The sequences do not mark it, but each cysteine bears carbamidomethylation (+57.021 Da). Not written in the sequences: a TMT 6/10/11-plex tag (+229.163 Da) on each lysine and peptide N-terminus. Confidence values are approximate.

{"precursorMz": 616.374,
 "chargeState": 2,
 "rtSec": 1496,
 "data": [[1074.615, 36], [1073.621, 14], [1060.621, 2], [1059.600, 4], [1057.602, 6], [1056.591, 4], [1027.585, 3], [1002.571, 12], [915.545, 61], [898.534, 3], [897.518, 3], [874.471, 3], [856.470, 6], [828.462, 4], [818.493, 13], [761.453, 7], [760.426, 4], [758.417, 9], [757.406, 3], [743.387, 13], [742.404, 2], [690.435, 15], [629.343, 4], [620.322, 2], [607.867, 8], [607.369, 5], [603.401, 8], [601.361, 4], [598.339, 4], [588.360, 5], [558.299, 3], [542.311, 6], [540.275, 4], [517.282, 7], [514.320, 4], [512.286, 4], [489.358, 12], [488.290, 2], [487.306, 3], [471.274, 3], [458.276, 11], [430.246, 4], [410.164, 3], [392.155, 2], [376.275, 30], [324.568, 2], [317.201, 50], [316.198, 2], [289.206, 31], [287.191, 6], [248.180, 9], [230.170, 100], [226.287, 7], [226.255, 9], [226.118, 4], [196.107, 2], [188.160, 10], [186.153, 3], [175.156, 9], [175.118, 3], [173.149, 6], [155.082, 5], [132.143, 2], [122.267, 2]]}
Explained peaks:
376.275  y1
489.358  y2
603.401  y3
690.435  y4
818.493  y6
915.545  y7
458.276  y7^2
317.201  b1
471.274  b3
542.311  b4
629.343  b5
743.387  b6
856.470  b7
289.206  a1
514.320  a4
607.369  precursor-H2O^2
155.082  internal PG
226.118  internal PGA
540.275  internal PGASNL
230.170  tag ion
Match: SPGASNLK
Confidence: 0.99
Formula: C48[13C]8H96N12[15N]2O16
Intensity explained: 61%
Backbone bonds with an ion: 7 of 7
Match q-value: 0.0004
Protein: Nuclear factor NF-kappa-B p100 subunit (NFKB2, Q00653)
Neutral mass: 1230.733 Da

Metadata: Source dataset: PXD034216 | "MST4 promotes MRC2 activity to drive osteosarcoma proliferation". The sample material stems from Homo sapiens. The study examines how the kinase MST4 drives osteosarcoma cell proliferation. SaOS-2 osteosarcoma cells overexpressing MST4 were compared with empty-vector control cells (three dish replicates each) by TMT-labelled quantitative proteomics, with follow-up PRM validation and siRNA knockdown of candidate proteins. Proteolysis: trypsin. The measurements used Orbitrap Fusion as the mass spectrometer and HCD for fragmentation.